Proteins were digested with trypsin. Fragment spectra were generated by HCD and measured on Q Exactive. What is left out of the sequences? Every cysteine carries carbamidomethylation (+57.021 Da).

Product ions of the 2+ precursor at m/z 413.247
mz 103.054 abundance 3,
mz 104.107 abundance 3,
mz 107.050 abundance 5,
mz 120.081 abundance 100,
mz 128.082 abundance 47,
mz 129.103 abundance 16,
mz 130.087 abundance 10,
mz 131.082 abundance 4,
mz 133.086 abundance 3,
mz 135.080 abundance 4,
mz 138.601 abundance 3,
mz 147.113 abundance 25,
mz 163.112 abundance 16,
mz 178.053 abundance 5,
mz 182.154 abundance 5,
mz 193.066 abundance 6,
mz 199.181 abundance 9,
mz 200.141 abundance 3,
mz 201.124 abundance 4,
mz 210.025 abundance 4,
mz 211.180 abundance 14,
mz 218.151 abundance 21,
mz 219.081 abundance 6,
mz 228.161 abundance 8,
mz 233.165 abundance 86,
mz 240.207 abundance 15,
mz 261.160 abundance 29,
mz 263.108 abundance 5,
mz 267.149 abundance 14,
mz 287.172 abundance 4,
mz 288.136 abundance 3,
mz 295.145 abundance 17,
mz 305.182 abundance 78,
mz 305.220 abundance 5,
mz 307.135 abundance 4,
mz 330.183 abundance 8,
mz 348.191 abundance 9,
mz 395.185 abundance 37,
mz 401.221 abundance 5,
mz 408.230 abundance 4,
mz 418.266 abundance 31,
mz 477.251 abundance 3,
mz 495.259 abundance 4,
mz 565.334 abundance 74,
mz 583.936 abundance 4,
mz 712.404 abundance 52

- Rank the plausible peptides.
  1) IFFISAK, near certain, 99%

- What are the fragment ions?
  120.081: immonium F, 129.103: y1-H2O+, 130.087: y1-NH3+, 147.113: y1+, 200.141: y2-H2O+, 201.124: y2-NH3+, 218.151: y2+, 233.165: a2+, 261.160: b2+, 267.149: int. FF-CO, 287.172: y3-H2O+, 295.145: int. FF, 305.182: y3+, 348.191: y6-NH3++, 408.230: b3+, 418.266: y4+, 495.259: int. FFIS, 565.334: y5+, 712.404: y6+

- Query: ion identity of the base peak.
  The signal at m/z 120.081 is annotated immonium F: the immonium ion of phenylalanine.